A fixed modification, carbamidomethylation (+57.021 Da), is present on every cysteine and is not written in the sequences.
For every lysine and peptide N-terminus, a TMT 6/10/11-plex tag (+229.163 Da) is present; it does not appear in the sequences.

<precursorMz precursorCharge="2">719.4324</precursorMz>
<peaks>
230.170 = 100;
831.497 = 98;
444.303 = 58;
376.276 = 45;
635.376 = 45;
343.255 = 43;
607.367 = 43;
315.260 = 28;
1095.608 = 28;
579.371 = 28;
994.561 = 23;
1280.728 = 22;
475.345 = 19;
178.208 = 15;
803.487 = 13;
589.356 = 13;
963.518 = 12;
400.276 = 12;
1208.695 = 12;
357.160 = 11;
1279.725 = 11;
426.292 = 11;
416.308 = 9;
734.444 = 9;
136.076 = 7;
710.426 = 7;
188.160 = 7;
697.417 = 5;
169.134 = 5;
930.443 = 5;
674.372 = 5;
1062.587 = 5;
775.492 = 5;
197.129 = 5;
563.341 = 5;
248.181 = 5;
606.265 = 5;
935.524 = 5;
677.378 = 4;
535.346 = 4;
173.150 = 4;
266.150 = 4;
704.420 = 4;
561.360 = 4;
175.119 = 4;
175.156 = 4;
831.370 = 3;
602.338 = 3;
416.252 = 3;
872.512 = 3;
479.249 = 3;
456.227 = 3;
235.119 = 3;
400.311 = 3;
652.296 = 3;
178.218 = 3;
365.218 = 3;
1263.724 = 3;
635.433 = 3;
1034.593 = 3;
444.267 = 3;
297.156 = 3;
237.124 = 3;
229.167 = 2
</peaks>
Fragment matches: 376.28 y1, 475.35 y2, 635.38 y3, 734.44 y4, 831.50 y5, 416.25 y5(2+), 994.56 y6, 1095.61 y7, 343.26 b1, 444.30 b2, 607.37 b3, 704.42 b4, 803.49 b5, 963.52 b6, 1062.59 b7, 426.29 b2-18, 589.36 b3-18, 315.26 a1, 416.31 a2, 579.37 a3, 775.49 a5, 935.52 a6, 1034.59 a7, 710.43 p-18(2+), 169.13 int PV-28, 197.13 int PV, 357.16 int PVC, 456.23 int PVCV, 136.08 Imm-Y, 230.17 cleaved tag
ID: LTYPVCVK (prob. 99%)
Molecular formula: C61[13C]8H114N12[15N]2O16S; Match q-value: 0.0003; From protein: Sushi domain-containing protein (CFH, A0ABI7ZF47); Protein positions: 1171-1178; Protein's organism: Felis catus; Order not fixed by the main ion series: none

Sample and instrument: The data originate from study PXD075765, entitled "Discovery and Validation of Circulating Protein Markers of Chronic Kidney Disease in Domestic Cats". The sample was prepared from Felis catus. Cleavage enzyme: trypsin. MS instrument: Orbitrap Fusion Lumos.